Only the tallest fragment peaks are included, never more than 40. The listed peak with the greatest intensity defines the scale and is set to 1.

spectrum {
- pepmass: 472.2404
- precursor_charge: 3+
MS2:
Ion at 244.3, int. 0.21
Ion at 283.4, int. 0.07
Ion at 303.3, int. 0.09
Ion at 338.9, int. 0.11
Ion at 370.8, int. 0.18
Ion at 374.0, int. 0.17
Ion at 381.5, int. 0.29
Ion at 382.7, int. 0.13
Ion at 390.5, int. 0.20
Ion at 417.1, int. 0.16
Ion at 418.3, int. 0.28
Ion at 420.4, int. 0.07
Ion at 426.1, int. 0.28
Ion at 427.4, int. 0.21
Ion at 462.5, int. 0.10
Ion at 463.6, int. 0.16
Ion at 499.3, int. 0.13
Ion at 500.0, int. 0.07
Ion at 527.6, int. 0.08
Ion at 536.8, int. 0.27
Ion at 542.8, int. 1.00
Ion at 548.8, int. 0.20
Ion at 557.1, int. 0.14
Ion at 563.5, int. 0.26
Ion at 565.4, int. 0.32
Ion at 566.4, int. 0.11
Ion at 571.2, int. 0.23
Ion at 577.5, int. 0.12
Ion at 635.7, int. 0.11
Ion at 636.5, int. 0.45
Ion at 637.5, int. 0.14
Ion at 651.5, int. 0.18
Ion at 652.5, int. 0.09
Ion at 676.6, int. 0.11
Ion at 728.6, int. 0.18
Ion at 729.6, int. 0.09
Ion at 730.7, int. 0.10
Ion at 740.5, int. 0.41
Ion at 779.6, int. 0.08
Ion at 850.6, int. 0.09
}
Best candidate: TIHDAIQAFDGAR (highly likely, 90%)
Calculated monoisotopic mass: 1413.7001 Da
Error: -0.5 ppm
Share of listed intensity explained: 41%
Marked peaks: y5(2+) (283.4), y3 (303.3), b7-18(2+) (381.5), b7(2+) (390.5), b8-18(2+) (417.1), y4 (418.3), b8(2+) (426.1), b9(2+) (499.3), b10(2+) (557.1), y5 (565.4), y5 M+1 (566.4), y6 (636.5), y6 M+1 (637.5), b6 (651.5), b6 M+1 (652.5), b7 (779.6), b8 (850.6)

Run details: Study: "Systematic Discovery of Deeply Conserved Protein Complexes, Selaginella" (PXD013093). This one is from Selaginella moellendorffii. Native extract in Tris/NaCl/NP40 buffer; SEC or triple-column ion exchange (PolyWax, PolyWax, PolyCAT) HPLC fractionation; SP3 or ultrafiltration buffer exchange, reduction/alkylation, trypsin digest, C18 desalting; 75 min data-dependent LC-MS/MS on Orbitrap Fusion/Lumos. Recorded for this sample: run type: fraction series; material: green tissue; extract: native protein extract, size exclusion chromatography; fraction: SEC fraction 23. Protease for the digest: trypsin. Note that the instrument was Orbitrap Fusion Lumos. Expect fragment mass errors of up to 0.5 m/z.